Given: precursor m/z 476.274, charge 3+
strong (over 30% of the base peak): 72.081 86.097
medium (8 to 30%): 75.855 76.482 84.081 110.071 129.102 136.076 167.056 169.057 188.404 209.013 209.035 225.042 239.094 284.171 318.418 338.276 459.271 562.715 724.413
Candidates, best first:
  KYAFLIRHNHK (confidence 0.60)
  something else (confidence 0.40)
Observed mass: 1425.800 Da
Matched peaks: 84.081 imm K-NH3, 86.097 imm L/I, 110.071 imm H, 129.102 y1-H2O, 136.076 imm Y, 284.171 y2, 459.271 y7++

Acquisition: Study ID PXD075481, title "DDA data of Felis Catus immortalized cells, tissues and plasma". Biological source: Felis catus. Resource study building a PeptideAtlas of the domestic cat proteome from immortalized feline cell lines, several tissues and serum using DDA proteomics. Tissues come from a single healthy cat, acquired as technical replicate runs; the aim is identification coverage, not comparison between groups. Enzyme: trypsin. Instrument used: Q Exactive HF. Fragmentation used: HCD.